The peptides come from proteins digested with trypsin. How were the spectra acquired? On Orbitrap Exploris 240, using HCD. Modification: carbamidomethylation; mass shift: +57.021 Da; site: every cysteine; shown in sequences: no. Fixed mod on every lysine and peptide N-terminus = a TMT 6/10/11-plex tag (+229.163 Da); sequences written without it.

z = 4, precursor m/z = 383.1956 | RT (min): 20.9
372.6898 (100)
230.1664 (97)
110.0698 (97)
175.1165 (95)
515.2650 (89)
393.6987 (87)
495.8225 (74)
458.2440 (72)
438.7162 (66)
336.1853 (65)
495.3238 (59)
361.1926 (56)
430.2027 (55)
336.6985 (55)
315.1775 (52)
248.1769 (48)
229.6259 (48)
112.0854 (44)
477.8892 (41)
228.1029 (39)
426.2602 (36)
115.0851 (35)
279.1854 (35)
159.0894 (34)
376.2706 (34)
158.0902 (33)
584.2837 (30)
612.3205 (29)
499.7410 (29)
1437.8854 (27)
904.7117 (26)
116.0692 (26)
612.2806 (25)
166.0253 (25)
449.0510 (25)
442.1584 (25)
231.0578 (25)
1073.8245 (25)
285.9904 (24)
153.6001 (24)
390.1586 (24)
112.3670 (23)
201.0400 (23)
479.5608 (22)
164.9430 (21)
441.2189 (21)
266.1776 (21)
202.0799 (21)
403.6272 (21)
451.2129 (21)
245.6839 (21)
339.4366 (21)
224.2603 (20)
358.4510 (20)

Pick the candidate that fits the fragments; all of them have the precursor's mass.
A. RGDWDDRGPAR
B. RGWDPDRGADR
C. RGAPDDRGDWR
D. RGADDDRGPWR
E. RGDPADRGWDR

The answer is D, RGADDDRGPWR.

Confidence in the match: high
Assigned peaks: {"175.1165": "y1 +R", "361.1926": "y2 +W", "458.2440": "y3 +P", "229.6259": "y3²⁺", "515.2650": "y4 +G", "336.1853": "y5²⁺ +R", "393.6987": "y6²⁺ +D", "451.2129": "y7²⁺ +D", "315.1775": "b4²⁺", "372.6898": "b5²⁺ +D", "430.2027": "b6²⁺ +D", "158.0902": "y1-NH3", "441.2189": "y3-NH3", "426.2602": "b2-NH3", "612.3205": "b4-NH3", "499.7410": "b7-NH3²⁺", "231.0578": "internal DD", "112.0854": "imm R-NH3", "159.0894": "imm W", "230.1664": "intact tag"}